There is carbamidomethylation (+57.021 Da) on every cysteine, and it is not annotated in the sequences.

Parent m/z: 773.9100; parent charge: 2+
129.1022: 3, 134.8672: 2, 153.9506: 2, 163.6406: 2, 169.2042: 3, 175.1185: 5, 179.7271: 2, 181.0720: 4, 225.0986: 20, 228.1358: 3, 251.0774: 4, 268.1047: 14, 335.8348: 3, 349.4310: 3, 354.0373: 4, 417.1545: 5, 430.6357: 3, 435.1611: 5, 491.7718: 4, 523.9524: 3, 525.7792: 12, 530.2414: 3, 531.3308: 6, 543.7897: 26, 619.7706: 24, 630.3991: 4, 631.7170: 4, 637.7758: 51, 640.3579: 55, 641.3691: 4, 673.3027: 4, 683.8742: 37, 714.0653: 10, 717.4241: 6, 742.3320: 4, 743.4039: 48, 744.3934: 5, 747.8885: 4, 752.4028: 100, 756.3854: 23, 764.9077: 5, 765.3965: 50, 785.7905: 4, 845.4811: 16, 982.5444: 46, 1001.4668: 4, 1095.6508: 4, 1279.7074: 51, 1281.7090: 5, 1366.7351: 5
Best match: [Carbamyl]-HSPSIHQSVVAVSR (confidence 0.99)
PTMs: carbamylation on the N-terminus
Chemical formula: C65H107N23O21
Backbone bonds with an ion: 8 of 13
Measured neutral mass: 1545.805 Da
Labelled peaks: 640.3579 -> y12^2+, 1279.7074 -> y12, 765.3965 -> parent-NH3^2+, 982.5444 -> y9, 683.8742 -> y13^2+, 845.4811 -> y8, 268.1047 -> b2, 717.4241 -> y7, 531.3308 -> y5, 1366.7351 -> y13, 175.1185 -> y1, 764.9077 -> parent-H2O^2+, 630.3991 -> y6, 181.0720 -> b1, 491.7718 -> y9^2+

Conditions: This one is from Homo sapiens. Proteins were digested with trypsin. Fragmentation by HCD.